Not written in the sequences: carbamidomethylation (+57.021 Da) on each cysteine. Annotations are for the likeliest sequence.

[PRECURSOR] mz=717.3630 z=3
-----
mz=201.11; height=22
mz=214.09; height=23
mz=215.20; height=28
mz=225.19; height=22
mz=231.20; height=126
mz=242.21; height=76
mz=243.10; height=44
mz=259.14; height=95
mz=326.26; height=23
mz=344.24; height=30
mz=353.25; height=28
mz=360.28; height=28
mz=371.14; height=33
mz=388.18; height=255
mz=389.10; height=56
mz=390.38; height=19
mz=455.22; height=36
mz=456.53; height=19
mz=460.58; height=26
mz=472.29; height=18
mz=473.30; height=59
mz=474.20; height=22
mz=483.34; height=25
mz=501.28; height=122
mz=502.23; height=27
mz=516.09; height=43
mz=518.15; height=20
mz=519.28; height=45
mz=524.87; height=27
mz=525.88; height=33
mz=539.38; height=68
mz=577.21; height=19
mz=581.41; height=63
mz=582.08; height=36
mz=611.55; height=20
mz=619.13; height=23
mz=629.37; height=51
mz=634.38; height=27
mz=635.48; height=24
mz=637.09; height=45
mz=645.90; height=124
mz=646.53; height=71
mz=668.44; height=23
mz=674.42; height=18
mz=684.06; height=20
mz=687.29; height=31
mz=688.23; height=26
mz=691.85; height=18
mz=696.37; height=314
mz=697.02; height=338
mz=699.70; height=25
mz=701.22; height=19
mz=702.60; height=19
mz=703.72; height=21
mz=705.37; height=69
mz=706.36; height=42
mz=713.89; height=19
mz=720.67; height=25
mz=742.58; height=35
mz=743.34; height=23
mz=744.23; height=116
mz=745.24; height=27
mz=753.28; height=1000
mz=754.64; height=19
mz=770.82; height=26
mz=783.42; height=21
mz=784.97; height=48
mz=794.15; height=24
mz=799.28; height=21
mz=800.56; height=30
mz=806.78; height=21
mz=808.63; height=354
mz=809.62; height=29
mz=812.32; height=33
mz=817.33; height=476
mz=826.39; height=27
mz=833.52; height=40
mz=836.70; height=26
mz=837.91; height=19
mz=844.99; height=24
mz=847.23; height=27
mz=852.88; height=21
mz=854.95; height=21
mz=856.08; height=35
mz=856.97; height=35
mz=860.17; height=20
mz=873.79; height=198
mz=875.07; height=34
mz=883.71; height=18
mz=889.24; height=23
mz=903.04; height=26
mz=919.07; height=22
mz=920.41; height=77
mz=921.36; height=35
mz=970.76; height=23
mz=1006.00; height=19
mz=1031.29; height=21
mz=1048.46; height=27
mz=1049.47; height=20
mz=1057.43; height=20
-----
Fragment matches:
259.14 b2-NH3
388.18 b3-NH3 or y10 3+
501.28 b4-NH3 or y4-H2O
519.28 y4
634.38 y5
645.90 y11 2+
696.37 y12 2+
705.37 y6
706.36 y6 13C
744.23 y13-H2O 2+ or y13-NH3 2+
753.28 y13 2+
817.33 y14 2+
833.52 y7
873.79 y15 2+
920.41 y8
921.36 y8 13C
1048.46 y9
1049.47 y9 13C
Proposed peptide: QFELQLTELQSKADEQSR
Chance of being right: 99%
Competing matches: none close
Elemental formula: C91H148N26O34 | Mass error: +1.0 ppm

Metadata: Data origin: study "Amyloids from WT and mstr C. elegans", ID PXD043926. Species of origin: Caenorhabditis elegans. Sample conditions: strain: N2; genotype: wild type; material: whole worms; time: young adult; extract: amyloid enrichment (water-recovered, NaCl-precipitated insoluble fraction). Protease for the digest: trypsin. Precursors were fragmented using HCD; instrument: Orbitrap Fusion Lumos. Fragment tolerance: 0.5 m/z.